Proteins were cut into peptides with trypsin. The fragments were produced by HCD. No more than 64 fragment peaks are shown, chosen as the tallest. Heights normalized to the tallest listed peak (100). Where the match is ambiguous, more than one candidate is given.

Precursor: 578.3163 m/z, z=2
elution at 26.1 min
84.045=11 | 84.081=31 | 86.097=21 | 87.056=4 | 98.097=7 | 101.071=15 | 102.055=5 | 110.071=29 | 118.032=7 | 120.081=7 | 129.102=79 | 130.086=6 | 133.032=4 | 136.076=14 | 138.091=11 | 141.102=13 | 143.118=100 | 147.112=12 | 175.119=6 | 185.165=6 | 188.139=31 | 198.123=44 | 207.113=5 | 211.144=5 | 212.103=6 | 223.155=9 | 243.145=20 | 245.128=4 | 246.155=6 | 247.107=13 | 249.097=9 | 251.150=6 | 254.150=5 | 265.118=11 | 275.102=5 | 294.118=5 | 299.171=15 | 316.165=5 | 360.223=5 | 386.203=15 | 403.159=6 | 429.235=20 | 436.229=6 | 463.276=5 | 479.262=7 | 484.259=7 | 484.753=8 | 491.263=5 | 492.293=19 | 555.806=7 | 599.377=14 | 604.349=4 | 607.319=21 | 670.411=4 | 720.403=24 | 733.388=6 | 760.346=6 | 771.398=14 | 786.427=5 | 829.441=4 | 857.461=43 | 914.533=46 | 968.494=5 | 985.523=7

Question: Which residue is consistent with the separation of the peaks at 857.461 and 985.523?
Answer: That is a gap of 128.062, so it matches glutamine (Q) (residue mass 128.059).

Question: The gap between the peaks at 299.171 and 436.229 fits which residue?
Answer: A difference of 137.058 is observed; it matches histidine (H), residue mass 137.059.

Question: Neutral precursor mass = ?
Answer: 1154.618 Da, found by subtracting 1.00728 from the m/z and multiplying the difference by 2.

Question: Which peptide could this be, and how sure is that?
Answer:
  [Carbamidomethyl]-LQHIDFVRA (prob. 85%)
  something unlisted (prob. 15%)

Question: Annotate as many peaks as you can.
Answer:
143.118 a1
857.461 y7
110.071 H immonium
720.403 y6
86.097 L/I immonium
607.319 y5
429.235 y7++
492.293 y4
101.071 Q immonium
299.171 b2
84.045 Q-NH3 immonium
484.753 y8-NH3++
484.259 y8-H2O++
120.081 F immonium
985.523 y8
436.229 b3
246.155 y2
968.494 y8-NH3

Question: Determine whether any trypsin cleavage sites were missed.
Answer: n = 1; after R8.

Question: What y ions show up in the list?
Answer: y2, y4, y5, y6, y7 and y8.

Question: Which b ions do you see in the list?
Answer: b2 and b3.

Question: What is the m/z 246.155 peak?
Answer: Ion: y2. m/z: 246.155. Corresponds to the last 2 residues (RA), charge 1+.